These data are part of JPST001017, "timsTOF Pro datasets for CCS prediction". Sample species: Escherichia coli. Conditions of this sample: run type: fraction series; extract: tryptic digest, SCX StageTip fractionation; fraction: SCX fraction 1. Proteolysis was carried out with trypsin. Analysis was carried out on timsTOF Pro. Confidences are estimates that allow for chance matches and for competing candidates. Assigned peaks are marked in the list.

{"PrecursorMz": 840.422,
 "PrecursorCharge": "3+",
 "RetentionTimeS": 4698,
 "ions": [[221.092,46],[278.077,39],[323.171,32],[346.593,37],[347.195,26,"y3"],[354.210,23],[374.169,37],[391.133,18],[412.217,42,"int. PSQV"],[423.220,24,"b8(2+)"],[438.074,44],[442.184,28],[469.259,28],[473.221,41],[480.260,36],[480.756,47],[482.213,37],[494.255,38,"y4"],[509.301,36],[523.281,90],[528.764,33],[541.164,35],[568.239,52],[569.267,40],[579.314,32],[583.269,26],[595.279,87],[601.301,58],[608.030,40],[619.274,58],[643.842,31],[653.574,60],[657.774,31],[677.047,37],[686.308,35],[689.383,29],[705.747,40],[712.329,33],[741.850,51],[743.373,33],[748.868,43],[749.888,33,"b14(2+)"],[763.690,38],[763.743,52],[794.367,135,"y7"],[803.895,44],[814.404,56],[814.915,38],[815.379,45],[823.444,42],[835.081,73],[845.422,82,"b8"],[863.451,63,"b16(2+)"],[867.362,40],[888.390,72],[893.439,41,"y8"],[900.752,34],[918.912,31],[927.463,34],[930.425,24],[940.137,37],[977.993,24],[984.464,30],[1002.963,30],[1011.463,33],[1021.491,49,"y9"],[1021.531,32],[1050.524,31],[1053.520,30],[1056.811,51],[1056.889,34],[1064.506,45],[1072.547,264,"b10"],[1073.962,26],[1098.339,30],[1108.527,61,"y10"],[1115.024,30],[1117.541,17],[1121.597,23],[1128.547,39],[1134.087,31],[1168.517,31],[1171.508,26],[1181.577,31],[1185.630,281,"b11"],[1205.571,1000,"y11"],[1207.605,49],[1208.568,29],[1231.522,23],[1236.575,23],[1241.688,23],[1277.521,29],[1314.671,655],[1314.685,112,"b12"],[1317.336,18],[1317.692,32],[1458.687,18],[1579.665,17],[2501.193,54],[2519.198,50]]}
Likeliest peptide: LHGAHTVELNLEPSQVGNEFAEK (prob. 0.90)
Formula: C110H171N31O37 | Explained intensity: 37% | Cleavages seen: 10 of 22 | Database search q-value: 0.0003 | Organism: Escherichia coli